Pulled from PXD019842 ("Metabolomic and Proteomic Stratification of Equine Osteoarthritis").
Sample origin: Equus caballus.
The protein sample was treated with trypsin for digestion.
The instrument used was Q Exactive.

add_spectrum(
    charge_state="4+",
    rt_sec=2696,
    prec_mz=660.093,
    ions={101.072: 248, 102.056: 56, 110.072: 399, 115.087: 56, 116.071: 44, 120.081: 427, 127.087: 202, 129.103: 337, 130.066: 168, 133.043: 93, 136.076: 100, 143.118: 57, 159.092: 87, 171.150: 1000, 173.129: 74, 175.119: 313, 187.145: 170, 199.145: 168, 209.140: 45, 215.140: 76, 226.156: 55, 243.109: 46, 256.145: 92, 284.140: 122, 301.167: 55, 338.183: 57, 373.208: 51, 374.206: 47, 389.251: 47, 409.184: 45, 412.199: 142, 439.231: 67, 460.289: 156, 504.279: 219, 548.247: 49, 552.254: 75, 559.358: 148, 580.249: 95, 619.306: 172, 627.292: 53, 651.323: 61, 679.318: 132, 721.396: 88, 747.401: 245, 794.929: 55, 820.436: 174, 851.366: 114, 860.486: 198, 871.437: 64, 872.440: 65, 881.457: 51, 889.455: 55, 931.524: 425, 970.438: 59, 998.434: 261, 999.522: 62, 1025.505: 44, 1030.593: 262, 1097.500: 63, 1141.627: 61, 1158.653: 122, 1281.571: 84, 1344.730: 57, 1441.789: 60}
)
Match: VVGGQEAHVGDFPWQVAIKDVTER
Reliability: 99%
Other contenders: nothing close
Calculated monoisotopic mass: 2636.3347 Da
Bonds covered: 13 of 23
Source protein: Complement factor I (CFI, A0A9L0RE17)
Protein positions: 428-451
Organism: Equus caballus
Stretches of unproven order: G3-V9, G10-D11, V21-E23
Peak identities: 171.150 a2 | 120.081 Imm-F | 931.524 y8 | 110.072 Imm-H | 175.119 y1 | 1030.593 y9 | 101.072 Imm-Q | 747.401 y6 | 504.279 y4 | 860.486 y7 | 619.306 y5 | 199.145 b2 | 412.199 int. PWQ | 284.140 int. PW | 1158.653 y10 | 256.145 int. PW-CO | 721.396 y12^2 | 159.092 Imm-W | 439.231 b9^2 | 872.440 y15-NH3^2 | 1141.627 y10-NH3 | 1441.789 y12 | 1344.730 y11 | 102.056 Imm-E | 794.929 y13^2 | 374.206 y6^2 | 243.109 int. GGQ | 409.184 int. HVGD